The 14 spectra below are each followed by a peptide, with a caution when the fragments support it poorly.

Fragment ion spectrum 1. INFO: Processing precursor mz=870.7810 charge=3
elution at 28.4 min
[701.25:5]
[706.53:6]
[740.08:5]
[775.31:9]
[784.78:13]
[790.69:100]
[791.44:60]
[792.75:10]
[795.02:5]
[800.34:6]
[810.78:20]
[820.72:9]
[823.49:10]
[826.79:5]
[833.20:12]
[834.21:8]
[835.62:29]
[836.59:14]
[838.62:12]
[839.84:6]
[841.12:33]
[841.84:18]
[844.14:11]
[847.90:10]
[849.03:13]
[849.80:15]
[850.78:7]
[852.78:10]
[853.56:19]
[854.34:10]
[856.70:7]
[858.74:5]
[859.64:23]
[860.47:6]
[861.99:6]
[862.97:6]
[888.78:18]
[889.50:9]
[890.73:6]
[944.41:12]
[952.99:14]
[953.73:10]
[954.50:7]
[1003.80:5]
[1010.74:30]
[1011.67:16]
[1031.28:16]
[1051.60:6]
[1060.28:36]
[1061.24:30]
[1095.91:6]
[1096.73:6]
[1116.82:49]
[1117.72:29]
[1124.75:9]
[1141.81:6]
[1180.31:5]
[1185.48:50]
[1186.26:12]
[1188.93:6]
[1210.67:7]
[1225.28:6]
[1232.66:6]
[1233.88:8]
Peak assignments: b6 706.53, y19+++ 790.69, b7 835.62, b7 iso1 836.59, y14++ 888.78, y15++ 952.99, y16++ 1010.74, y17++ 1060.28, y18++ 1116.82, y19++ 1185.48, y9 1210.67, b20++ 1232.66
Proposed sequence: LKHLVDEPQNLIKQNC(cam)DQFE(me)K
Assignment confidence: 40%
Runners-up: LKHLVDEPQNLIKQNC(cam)D(me)QFEK, probability 35%; LKHLVDEPQNLIK(me)QNC(cam)DQFEK, probability 5%
Protein's organism: Bos taurus

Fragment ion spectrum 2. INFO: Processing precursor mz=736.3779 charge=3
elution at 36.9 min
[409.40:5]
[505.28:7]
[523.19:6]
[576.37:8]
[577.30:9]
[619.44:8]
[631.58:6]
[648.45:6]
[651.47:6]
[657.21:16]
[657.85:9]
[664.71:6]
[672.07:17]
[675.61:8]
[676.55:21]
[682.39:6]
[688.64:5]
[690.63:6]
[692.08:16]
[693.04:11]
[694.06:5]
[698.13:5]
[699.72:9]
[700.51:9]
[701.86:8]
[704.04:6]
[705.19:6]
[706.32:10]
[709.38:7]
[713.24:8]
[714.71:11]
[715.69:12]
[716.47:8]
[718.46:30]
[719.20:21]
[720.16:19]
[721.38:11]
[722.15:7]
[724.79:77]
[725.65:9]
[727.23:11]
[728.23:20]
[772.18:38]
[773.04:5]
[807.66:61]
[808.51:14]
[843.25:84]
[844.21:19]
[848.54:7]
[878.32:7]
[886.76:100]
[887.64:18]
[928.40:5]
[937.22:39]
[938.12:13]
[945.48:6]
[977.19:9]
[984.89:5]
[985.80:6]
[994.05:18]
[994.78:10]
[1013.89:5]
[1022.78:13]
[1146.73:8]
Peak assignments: y7++ 409.40, b5-H2O 505.28, b5 523.19, b6-NH3 577.30, y12++ 672.07, y13++ 728.23, y14++ 772.18, y15++ 807.66, y16++ 843.25, y17++ 886.76, y18++ 937.22, y20++ 1022.78
Proposed sequence: YGNTSAASIPLSIDQELKN(deam)GK
Assignment confidence: 45%
Runners-up: YGNTSAASIPLSIDQ(deam)ELKNGK, probability 35%

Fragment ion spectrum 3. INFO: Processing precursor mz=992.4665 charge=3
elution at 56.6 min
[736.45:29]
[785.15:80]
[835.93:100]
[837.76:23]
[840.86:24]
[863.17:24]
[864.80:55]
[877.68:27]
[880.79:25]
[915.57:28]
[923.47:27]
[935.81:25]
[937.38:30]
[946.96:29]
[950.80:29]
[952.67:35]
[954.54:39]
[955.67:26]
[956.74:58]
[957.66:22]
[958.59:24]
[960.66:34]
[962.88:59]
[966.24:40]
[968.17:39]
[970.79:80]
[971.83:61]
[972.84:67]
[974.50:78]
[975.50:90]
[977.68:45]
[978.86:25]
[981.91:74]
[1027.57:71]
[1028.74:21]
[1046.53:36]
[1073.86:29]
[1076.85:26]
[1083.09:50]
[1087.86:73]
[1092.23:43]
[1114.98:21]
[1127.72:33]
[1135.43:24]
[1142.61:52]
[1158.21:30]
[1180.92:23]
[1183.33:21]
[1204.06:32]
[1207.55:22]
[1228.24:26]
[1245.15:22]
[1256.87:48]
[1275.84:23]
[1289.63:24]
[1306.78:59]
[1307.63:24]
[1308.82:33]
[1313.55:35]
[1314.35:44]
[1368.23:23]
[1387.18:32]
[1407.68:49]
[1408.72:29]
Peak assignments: y13++ 736.45, y14++ 785.15, y9 1027.57, y9 iso1 1028.74, b10 1046.53, y19++ 1087.86, b23++ 1256.87, b12-NH3 1289.63, b12 1306.78, b12 iso1 1307.63, b24++ 1313.55, b13 1407.68, b13 iso1 1408.72
Proposed sequence: SEN(deam)GVISNPFFLTPEESVYEAEALM(ox)GK
Assignment confidence: 45%
Runners-up: SENGVISN(deam)PFFLTPEESVYEAEALM(ox)GK, probability 20%

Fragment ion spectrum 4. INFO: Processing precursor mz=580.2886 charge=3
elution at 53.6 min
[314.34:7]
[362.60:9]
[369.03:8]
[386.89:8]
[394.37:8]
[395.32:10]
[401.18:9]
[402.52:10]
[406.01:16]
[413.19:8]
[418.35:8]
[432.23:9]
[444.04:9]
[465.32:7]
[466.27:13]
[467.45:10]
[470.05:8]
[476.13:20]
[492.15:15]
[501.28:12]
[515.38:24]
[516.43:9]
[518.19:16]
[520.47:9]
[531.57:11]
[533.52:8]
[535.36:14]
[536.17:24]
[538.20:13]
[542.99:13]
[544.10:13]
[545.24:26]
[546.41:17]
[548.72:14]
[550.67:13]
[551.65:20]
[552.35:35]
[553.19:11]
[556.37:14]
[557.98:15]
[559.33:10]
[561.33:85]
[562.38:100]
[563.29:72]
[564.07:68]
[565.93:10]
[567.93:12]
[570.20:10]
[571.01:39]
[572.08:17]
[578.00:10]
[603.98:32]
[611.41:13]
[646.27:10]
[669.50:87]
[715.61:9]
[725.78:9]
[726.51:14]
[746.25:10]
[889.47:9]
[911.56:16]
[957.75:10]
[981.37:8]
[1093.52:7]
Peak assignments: -
Proposed sequence: none found

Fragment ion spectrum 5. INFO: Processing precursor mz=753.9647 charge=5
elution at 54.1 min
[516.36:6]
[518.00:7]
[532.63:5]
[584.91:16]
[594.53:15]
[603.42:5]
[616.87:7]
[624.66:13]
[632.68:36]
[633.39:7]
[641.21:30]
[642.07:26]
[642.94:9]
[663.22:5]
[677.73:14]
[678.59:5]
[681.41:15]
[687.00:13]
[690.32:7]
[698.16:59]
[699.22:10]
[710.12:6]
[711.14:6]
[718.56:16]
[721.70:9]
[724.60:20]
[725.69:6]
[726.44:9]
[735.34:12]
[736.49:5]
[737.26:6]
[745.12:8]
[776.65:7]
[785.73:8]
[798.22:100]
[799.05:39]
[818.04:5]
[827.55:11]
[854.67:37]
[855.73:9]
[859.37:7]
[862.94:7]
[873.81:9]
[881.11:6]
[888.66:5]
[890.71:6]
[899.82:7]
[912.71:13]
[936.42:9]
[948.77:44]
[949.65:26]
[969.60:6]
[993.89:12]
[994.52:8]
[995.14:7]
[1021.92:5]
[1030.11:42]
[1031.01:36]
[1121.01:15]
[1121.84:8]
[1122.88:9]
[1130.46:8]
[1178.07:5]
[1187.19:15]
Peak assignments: y9++ 584.91, y15+++ 624.66, b15+++ 632.68, y11++ 698.16, y13++ 798.22, y14++ 854.67, y21+++ 873.81, y15++ 936.42, b15++ 948.77, y16++ 993.89, b16++ 1030.11, b18-H2O++ 1121.01
Proposed sequence: C(cam)C(cam)TKPESERMPC(cam)TE(me)DYLSLILNRLC(cam)VLHEK
Assignment confidence: 10%
Runners-up: C(cam)C(cam)TKPE(me)SERMPC(cam)TEDYLSLILNRLC(cam)VLHEK, probability 10%; C(cam)C(cam)TKPESE(me)RMPC(cam)TEDYLSLILNRLC(cam)VLHEK, probability 10%

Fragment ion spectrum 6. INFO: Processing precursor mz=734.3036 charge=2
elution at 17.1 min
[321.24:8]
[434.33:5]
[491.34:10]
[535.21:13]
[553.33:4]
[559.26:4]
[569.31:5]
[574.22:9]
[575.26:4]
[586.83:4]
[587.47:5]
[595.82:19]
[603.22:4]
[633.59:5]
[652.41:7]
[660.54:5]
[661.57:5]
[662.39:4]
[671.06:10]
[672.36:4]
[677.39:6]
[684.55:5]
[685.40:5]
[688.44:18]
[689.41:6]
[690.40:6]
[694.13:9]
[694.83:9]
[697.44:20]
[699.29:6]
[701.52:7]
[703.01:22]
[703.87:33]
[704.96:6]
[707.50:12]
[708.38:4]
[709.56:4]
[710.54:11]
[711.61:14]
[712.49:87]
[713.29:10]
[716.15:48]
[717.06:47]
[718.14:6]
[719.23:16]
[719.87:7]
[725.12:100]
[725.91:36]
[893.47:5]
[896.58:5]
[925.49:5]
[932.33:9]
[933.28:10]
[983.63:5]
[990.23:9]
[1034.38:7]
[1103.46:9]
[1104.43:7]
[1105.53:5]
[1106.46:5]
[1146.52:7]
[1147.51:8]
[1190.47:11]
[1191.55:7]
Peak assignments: y4 569.31, y5-NH3 699.29, y5 716.15, prec-H2O++ 725.12, b9-H2O 1147.51
Proposed sequence: YEGMDRFDC(triox)RK
Assignment confidence: 85%
Runners-up: none
Mass error: +0.5 ppm; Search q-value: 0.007; Protein's organism: Staphylococcus aureus

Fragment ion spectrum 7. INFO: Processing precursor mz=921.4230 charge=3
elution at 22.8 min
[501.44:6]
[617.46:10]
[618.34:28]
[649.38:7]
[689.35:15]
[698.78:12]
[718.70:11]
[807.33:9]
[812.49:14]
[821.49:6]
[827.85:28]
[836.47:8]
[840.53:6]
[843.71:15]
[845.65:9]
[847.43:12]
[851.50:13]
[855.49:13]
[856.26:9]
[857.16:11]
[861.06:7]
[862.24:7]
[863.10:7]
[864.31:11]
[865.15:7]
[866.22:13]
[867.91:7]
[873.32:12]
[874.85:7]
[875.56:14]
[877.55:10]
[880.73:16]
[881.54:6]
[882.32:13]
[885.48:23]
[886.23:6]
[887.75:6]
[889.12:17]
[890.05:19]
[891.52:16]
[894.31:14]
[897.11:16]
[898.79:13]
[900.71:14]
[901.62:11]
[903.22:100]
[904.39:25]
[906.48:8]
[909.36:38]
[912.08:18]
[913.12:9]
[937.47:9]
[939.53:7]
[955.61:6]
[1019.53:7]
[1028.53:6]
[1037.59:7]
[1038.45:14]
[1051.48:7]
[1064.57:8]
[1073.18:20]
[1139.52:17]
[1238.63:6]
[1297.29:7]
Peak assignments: y6 618.34, b14++ 649.38, y7 689.35, b15++ 698.78, b17++ 812.49, y8 836.47, y16++ 847.43, y9 937.47, y20-H2O++ 1019.53, b21++ 1037.59, y10 1038.45, b12-H2O 1051.48, b22++ 1073.18, y11 1139.52, y12 1238.63
Proposed sequence: TGGLGASYSTSSNNVQVTTTM(ox)APSSN(deam)GR
Assignment confidence: 80%
Runners-up: none

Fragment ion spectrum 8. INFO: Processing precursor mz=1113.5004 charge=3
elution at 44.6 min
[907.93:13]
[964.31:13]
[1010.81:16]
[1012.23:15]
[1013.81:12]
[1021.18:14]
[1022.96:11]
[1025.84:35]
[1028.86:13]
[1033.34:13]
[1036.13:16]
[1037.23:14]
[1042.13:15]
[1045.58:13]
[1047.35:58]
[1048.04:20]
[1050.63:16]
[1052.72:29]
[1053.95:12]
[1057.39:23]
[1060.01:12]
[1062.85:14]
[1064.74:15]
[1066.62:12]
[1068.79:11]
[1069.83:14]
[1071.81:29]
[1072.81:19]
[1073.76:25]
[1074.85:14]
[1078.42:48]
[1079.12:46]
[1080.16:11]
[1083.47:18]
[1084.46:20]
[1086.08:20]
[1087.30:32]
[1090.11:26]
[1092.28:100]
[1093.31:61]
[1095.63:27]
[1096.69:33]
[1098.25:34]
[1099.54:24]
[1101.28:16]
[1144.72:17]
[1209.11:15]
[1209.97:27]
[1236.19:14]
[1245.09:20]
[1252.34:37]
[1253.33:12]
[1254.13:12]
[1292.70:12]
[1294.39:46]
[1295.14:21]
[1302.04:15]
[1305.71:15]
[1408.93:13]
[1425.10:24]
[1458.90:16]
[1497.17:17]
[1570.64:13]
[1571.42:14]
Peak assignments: -
Proposed sequence: none found

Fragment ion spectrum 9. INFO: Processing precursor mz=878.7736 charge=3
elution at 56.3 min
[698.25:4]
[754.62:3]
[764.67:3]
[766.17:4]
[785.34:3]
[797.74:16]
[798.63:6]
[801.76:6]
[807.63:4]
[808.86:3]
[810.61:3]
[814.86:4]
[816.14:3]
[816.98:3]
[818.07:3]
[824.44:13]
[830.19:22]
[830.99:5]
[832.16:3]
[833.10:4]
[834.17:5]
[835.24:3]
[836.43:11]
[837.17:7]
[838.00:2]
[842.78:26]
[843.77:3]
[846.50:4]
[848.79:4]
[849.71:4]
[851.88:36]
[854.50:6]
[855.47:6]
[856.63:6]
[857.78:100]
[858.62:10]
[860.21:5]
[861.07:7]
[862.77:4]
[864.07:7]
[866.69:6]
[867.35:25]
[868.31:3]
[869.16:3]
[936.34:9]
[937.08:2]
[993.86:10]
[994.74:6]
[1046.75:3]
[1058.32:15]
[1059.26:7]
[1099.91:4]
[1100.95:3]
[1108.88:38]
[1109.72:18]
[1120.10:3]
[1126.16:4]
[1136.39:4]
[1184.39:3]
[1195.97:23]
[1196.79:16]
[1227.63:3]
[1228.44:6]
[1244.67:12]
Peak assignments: y6 785.34, y19+++ or y13++ 797.74, b20+++ or y20+++ 830.19, y15++ 936.34, y16++ 993.86, y17++ 1058.32, y18++ 1108.88, y19++ 1195.97
Proposed sequence: M(ox)PC(pam)TEDYLSLILNRLC(cam)VLHEK
Assignment confidence: 85%
Runners-up: none
Mass error: -1.0 ppm; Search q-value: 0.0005; Protein's organism: Bos taurus

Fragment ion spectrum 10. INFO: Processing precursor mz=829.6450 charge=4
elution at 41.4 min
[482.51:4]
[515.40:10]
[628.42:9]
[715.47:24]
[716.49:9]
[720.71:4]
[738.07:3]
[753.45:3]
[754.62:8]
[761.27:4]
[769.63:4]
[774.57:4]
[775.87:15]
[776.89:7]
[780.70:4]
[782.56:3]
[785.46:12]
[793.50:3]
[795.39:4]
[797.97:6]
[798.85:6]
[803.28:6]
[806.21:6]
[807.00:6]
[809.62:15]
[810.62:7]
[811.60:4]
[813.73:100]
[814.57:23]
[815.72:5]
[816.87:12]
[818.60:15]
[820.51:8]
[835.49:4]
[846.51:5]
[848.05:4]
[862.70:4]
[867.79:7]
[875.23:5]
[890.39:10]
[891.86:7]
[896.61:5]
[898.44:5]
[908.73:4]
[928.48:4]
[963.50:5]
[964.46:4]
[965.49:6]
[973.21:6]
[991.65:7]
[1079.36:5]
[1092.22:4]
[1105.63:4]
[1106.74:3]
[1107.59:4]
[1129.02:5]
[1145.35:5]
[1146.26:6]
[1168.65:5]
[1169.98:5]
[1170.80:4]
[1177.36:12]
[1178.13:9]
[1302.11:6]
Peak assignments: y4 515.40, y5 628.42, y6 715.47, y6 iso1 716.49, b19+++ 775.87, y19+++ 785.46, b7 835.49, b8 963.50, b8 iso1 964.46, y8 991.65, b18++ 1105.63, y19++ 1177.36
Proposed sequence: VGTRC(cam)C(cam)TKPESE(me)RM(ox)PC(cam)TEDYLSLILNR
Assignment confidence: 10%
Runners-up: VGTRC(cam)C(cam)TKPESERM(ox)PC(cam)TE(me)DYLSLILNR, probability 10%; VGTRC(cam)C(cam)TKPE(me)SERM(ox)PC(cam)TEDYLSLILNR, probability 10%; VGTRC(cam)C(cam)TKPESER(me)M(ox)PC(cam)TEDYLSLILNR, probability 5%

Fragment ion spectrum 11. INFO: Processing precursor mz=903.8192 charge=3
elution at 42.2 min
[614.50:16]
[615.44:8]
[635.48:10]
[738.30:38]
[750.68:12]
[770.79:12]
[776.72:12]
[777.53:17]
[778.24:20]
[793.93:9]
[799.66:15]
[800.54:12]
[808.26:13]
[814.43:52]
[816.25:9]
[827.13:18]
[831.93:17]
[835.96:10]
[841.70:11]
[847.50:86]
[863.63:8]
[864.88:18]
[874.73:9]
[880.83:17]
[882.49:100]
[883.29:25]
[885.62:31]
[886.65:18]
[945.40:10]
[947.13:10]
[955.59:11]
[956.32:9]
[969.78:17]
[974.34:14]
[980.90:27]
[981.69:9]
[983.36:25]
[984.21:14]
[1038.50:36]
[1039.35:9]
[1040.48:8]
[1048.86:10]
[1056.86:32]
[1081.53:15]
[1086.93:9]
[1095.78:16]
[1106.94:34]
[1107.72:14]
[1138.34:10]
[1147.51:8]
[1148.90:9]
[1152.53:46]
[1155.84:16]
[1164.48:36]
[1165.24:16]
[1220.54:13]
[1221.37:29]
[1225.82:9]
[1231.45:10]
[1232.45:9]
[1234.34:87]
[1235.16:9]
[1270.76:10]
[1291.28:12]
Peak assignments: y6 614.50, y6 iso1 615.44, b14++ or y16++ 777.53, y8 799.66, b15++ 827.13, b18++ or y19++ 955.59, y10 969.78, y11 1056.86, y12 1155.84, b24++ 1231.45
Proposed sequence: SKDM(ox)ASYLKDADVIVSAVGKPGLVTK selected as M+1
Assignment confidence: 60%
Runners-up: none

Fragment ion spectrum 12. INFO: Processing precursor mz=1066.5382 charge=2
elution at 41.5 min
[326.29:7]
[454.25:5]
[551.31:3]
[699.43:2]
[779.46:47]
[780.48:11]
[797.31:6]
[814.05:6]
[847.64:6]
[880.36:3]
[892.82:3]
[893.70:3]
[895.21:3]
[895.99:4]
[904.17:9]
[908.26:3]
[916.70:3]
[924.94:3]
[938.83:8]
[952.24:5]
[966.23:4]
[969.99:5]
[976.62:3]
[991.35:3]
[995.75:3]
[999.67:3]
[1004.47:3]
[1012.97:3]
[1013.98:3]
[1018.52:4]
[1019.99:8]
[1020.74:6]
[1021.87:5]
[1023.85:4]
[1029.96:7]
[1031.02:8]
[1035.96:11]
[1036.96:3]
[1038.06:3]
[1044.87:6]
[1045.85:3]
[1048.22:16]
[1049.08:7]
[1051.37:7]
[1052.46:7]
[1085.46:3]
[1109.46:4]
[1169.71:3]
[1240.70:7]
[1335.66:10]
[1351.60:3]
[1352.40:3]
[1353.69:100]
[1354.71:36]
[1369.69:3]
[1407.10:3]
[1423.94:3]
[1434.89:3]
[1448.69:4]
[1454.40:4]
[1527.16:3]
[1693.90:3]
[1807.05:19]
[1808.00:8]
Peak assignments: y3 326.29, b5-H2O 551.31, y7 779.46, y7 iso1 780.48, b7 797.31, b16++ 904.17, b10 1169.71, b11 1240.70, y12 or b12-H2O 1335.66, b12 1353.69, b12 iso1 1354.71, y13 1434.89, b15 1693.90, b16 1807.05, b16 iso1 1808.00
Proposed sequence: SHC(cam)IAEVEKDAIPENLPPL
Assignment confidence: 90%
Runners-up: none
Mass error: -0.1 ppm; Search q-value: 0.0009; Protein's organism: Bos taurus

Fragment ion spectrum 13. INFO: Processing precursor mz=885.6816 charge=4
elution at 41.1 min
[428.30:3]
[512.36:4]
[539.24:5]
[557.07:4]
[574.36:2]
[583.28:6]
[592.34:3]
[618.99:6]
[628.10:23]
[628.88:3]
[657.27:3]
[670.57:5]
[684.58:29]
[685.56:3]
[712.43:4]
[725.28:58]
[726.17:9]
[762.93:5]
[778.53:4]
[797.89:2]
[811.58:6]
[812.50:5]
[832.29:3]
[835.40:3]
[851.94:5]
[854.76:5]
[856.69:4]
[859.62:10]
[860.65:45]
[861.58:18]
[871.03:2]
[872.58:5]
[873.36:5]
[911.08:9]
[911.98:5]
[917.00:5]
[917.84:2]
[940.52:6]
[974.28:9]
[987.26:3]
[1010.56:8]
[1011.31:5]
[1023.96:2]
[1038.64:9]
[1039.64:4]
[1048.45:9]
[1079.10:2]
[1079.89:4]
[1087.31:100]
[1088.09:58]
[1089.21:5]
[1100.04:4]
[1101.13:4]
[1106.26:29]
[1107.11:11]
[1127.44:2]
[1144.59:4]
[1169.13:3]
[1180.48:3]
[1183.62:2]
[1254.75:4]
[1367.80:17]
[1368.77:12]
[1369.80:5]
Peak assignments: -
Proposed sequence: no confident match

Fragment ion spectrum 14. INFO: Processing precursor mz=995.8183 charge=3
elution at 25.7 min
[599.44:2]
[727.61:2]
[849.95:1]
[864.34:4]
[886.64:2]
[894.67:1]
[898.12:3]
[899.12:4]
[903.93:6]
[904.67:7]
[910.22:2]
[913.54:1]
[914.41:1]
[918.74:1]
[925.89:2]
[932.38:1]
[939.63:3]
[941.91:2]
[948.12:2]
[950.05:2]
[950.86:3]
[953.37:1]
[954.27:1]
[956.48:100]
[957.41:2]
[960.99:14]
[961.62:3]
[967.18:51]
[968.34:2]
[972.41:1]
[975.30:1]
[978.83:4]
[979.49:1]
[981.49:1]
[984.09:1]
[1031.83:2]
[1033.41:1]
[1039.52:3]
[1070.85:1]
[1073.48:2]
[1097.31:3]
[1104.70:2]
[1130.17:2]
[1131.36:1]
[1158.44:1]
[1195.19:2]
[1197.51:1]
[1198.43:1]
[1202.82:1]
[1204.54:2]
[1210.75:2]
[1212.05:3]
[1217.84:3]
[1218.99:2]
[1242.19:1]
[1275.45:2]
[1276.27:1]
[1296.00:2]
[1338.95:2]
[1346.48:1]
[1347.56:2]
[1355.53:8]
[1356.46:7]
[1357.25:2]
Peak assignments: y5 599.44, y6 727.61, b18++ 1130.17
Proposed sequence: YIC(cam)ENQDSISSKLKEC(cam)C(pam)EKPLLEK
Assignment confidence: 30%
Runners-up: none

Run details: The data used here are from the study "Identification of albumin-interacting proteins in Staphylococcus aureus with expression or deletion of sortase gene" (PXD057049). The sample was sourced from Staphylococcus aureus. Sample conditions: genotype: srtA deletion; treatment: albumin bait; extract: albumin pull-down. Peptides were produced with trypsin as the protease. Run on LTQ Orbitrap Elite, fragmented with CID. Fragment masses are of low resolution, good to about 0.5 m/z.